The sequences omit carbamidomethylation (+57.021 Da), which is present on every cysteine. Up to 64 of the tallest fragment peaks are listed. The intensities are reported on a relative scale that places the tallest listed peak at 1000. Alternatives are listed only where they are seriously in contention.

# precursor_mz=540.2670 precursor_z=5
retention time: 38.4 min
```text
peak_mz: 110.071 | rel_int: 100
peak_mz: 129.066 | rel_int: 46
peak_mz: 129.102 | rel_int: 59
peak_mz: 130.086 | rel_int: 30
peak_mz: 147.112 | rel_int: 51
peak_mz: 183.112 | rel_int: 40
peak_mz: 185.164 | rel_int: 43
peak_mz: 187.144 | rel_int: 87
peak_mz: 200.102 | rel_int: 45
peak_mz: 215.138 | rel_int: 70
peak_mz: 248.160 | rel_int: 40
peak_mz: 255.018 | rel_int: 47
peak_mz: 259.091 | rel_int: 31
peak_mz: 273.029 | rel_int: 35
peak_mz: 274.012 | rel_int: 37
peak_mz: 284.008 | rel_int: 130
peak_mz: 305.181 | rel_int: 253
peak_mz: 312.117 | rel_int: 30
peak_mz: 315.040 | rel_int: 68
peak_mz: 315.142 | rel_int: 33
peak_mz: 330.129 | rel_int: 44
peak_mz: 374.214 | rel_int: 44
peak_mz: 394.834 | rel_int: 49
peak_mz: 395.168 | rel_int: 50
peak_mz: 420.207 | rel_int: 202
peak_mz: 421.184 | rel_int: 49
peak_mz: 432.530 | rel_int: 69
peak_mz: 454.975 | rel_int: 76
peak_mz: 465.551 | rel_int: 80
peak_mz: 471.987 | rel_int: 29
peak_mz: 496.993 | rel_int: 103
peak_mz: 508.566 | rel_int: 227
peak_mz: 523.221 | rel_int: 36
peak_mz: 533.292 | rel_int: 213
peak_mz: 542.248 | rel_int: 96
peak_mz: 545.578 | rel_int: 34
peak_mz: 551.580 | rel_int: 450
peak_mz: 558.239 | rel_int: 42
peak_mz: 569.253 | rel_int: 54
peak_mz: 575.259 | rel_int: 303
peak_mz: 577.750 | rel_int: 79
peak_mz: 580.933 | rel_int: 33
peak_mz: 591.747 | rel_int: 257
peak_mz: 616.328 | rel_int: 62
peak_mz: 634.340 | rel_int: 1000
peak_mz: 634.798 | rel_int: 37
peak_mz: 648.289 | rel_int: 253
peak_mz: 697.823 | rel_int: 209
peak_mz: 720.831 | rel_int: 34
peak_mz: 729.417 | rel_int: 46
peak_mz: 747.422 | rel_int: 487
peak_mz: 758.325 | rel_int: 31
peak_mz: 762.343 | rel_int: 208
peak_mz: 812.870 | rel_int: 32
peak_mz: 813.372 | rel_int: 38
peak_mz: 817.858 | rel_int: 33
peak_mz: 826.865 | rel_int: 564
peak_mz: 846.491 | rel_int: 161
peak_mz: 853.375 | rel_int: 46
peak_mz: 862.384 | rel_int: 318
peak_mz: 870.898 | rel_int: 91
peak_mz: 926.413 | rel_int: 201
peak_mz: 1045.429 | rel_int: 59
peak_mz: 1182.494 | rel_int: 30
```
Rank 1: PDAHHAESEAHLVEEAQVITLDGTK
Match confidence: 99%
Molecular formula: C115H181N33O42
Precursor error: -2.1 ppm
Matched intensity: 85%
Backbone bonds with an ion: 19 of 24
Source protein: GA-binding protein alpha chain (GABPA, Q06546)
Residues: 126-150
Taxon: Homo sapiens
Measured neutral mass: 2696.299 Da
Residues the ladder does not order: P1-H4, S8-A10
Annotated peaks: y1 at 147.112, y2 at 248.160, y3 at 305.181, y4 at 420.207, y5 at 533.292, y6 at 634.340, y7 at 747.422, y7++ at 374.214, y8 at 846.491, b4 at 421.184, b5 at 558.239, b6++ at 315.142, b7 at 758.325, b10 at 1045.429, b10++ at 523.221, b11 at 1182.494, b11++ at 591.747, b11+++ at 394.834, b12++ at 648.289, b12+++ at 432.530, b13++ at 697.823, b13+++ at 465.551, b14++ at 762.343, b14+++ at 508.566, b15++ at 826.865, b15+++ at 551.580, b16++ at 862.384, b16+++ at 575.259, b17++ at 926.413, y1-H2O at 129.102, y1-NH3 at 130.086, y6-H2O at 616.328, y7-H2O at 729.417, b15-H2O++ at 817.858, b16-H2O++ at 853.375, int IT-CO at 187.144, int AQ at 200.102, int IT at 215.138, int EE at 259.091, int EEA-H2O at 312.117, int EEA at 330.129, H immonium at 110.071, b11+++ isotope at 395.168

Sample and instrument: The sample was taken from Homo sapiens. The fragments were produced by HCD.